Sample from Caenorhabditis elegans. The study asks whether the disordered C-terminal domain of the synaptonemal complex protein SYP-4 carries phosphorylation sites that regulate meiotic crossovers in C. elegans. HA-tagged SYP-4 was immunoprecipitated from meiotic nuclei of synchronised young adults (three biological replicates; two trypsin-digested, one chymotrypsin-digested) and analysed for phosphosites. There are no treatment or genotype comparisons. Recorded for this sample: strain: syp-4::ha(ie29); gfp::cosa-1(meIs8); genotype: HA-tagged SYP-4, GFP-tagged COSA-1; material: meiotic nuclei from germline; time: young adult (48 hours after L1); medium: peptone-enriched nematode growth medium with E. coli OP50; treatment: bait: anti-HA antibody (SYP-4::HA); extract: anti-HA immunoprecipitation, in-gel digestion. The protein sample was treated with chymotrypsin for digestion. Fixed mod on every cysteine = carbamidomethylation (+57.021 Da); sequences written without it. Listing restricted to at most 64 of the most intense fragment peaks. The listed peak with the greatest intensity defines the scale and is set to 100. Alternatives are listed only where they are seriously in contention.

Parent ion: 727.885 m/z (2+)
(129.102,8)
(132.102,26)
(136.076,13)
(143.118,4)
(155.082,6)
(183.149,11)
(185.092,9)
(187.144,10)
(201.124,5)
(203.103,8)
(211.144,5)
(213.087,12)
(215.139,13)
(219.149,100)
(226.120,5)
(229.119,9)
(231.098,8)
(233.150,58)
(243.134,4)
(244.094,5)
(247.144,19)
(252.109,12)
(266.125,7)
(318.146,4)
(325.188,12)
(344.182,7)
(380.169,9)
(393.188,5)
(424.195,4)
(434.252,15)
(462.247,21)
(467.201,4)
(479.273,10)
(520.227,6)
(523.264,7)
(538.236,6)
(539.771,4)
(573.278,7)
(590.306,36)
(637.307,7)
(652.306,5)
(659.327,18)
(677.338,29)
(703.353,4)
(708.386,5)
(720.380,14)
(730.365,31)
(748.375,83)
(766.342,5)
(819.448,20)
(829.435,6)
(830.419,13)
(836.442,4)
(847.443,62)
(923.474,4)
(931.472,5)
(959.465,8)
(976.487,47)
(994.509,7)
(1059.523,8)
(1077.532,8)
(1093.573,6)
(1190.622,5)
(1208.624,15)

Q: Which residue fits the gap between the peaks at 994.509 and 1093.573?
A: Delta = 99.064; match: valine (V) (residue mass 99.068).

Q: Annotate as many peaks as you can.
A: 132.10 (y1), 233.15 (y2), 1208.62 (y11), 247.14 (b2), 708.39 (b6), 836.44 (b7), 923.47 (b8), 994.51 (b9), 1093.57 (b10), 215.14 (y2-H2O), 344.18 (y3-H2O), 730.37 (y7-NH3), 1190.62 (y11-H2O), 219.15 (a2), 325.19 (internal PIN), 380.17 (internal NHQ), 424.20 (internal HQSA), 462.25 (internal PINH), 467.20 (internal NHQS), 590.31 (internal PINHQ), 677.34 (internal PINHQS)

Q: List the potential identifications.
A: FVPINHQSAVETL
Confidence: 99%
Competing matches: none